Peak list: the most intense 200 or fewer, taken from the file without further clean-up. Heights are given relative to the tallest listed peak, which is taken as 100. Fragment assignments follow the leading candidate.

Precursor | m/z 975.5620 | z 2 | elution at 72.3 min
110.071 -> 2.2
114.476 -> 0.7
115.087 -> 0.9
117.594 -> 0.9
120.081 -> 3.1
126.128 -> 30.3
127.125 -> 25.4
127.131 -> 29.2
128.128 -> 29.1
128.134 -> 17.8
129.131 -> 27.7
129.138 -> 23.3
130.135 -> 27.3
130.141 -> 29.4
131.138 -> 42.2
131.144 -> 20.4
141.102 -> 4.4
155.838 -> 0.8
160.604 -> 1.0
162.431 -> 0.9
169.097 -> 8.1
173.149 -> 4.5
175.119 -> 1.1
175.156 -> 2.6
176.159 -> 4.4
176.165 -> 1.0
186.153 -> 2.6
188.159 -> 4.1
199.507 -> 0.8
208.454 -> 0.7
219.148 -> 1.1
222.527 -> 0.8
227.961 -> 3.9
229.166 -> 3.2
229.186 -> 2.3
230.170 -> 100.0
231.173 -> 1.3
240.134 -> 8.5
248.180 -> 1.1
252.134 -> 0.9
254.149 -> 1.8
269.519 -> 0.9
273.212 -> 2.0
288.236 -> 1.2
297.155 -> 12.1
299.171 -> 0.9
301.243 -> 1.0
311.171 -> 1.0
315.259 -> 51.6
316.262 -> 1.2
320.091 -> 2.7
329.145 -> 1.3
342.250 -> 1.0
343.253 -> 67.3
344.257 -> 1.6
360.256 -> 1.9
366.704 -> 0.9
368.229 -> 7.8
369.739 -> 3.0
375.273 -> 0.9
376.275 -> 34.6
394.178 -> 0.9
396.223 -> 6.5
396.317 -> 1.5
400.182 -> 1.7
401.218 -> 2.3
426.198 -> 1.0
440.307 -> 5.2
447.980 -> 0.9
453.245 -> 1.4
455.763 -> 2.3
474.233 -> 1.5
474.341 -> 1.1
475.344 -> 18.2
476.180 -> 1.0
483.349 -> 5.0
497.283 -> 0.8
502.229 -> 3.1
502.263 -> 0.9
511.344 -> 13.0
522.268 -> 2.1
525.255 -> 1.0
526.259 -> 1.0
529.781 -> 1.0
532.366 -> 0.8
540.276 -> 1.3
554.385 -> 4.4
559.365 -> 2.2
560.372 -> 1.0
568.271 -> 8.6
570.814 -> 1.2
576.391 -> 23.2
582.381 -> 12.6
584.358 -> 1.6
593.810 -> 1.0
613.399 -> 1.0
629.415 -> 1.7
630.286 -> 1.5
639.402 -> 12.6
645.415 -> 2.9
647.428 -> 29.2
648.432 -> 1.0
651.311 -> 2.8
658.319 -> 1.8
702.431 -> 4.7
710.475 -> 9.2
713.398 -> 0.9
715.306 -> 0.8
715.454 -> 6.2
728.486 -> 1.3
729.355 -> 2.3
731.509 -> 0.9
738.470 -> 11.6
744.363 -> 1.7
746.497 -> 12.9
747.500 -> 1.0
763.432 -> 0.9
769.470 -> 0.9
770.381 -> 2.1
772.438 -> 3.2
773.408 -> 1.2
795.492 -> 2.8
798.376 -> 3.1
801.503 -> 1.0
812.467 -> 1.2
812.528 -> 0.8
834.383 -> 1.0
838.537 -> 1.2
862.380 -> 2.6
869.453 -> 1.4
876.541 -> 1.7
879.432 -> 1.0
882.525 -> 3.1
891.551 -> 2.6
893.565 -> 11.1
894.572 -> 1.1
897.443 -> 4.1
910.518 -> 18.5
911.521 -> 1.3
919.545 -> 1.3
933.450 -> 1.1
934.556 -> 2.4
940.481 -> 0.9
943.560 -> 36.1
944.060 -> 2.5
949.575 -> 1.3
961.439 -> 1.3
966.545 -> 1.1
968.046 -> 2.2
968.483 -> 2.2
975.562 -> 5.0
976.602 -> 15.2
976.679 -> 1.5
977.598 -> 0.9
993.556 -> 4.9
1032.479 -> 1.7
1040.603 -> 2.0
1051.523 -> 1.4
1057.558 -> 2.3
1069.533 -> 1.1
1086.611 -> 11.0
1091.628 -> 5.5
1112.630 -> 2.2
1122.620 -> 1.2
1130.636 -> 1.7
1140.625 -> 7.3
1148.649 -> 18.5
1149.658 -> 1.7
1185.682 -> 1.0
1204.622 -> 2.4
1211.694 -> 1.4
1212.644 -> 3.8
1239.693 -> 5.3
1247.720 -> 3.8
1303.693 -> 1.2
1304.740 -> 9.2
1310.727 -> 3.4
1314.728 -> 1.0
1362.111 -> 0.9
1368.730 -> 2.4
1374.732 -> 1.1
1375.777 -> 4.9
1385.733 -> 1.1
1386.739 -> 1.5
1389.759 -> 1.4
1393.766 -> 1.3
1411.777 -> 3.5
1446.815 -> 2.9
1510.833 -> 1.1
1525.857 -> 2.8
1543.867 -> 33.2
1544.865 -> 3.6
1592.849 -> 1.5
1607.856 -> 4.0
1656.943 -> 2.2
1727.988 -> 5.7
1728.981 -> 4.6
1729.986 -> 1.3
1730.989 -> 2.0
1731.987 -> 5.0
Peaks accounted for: 376.275 is y1 +K[TMT6plex], 475.344 is y2 +V, 576.391 is y3 +T, 647.428 is y4 +A, 746.497 is y5 +V, 893.565 is y6 +F, 1040.603 is y7 +M[Oxidation], 1212.644 is y9 +GD, 1368.730 is y11 +GV, 1607.856 is y14 +PAA, 343.253 is b1 +[TMT6plex]-L, 440.307 is b2 +P, 511.344 is b3 +A, 582.381 is b4 +A, 639.402 is b5 +G, 738.470 is b6 +V, 795.492 is b7 +G, 910.518 is b8 +D, 1057.558 is b9 +M[Oxidation], 1204.622 is b10 +F, 1303.693 is b11 +V, 1374.732 is b12 +A, 559.365 is y3-NH3, 629.415 is y4-H2O, 728.486 is y5-H2O, 876.541 is y6-NH3, 976.602 is y7-CH4SO, 1091.628 is y8-CH4SO, 1148.649 is y9-CH4SO, 1247.720 is y10-CH4SO, 1304.740 is y11-CH4SO, 1375.777 is y12-CH4SO, 1446.815 is y13-CH4SO, 1543.867 is y14-CH4SO, 993.556 is b9-CH4SO, 1140.625 is b10-CH4SO, 1239.693 is b11-CH4SO, 1310.727 is b12-CH4SO, 1411.777 is b13-CH4SO, 315.259 is a1, 483.349 is a3, 554.385 is a4, 710.475 is a6, 882.525 is a8, 943.560 is p-CH4SO^2, 966.545 is p-H2O^2, 975.562 is p^2, 141.102 is internal PA-CO, 169.097 is internal PA, 240.134 is internal PAA, 297.155 is internal PAAG, 299.171 is internal AAGV, 320.091 is internal GDM[Oxidation], 329.145 is internal GVGD, 394.178 is internal M[Oxidation]FV, 396.223 is internal PAAGV, 453.245 is internal PAAGVG, 120.081 is imm. F, 230.170 is intact tag, 126.128 is reporter, 127.125 is reporter, 127.131 is reporter, 128.128 is reporter, 128.134 is reporter, 129.131 is reporter, 129.138 is reporter, 130.135 is reporter, 130.141 is reporter, 131.138 is reporter, 131.144 is reporter, 231.173 is intact tag iso1, 316.262 is a1 iso1, 344.257 is b1 iso1, 560.372 is y3-NH3 iso1, 648.432 is y4 iso1, 747.500 is y5 iso1, 894.572 is y6 iso1, 911.521 is b8 iso1, 944.060 is p-CH4SO^2 iso1, 977.598 is y7-CH4SO iso1, 1149.658 is y9-CH4SO iso1, 1544.865 is y14-CH4SO iso1
Best match: [TMT6plex]-LPAAGVGDM[Oxidation]FVATVK[TMT6plex], very high, 99%
Elemental formula: C83[13C]8H150N18[15N]2O24S
Calculated monoisotopic mass: 1949.1062 Da
Precursor error: +1.7 ppm
Backbone bonds with an ion: 14 of 14
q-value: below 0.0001
Protein match: Large ribosomal subunit protein uL14 (RpL23, P48159)
Residues: 52-66
Species: Drosophila melanogaster
Observed mass: 1949.109 Da
Residues whose order the peaks leave open: none

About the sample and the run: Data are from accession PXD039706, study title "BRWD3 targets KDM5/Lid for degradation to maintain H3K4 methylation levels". Source organism: Drosophila melanogaster. Conditions of this sample: material: embryos; time: 18-24 h after egg laying; extract: anti-HA immunoprecipitation; mixed conditions: BRWD3-HA IP and Oregon-R control IP, 3 replicates each. Proteins were subjected to digestion with trypsin. Spectra were recorded on Orbitrap Fusion using HCD fragmentation.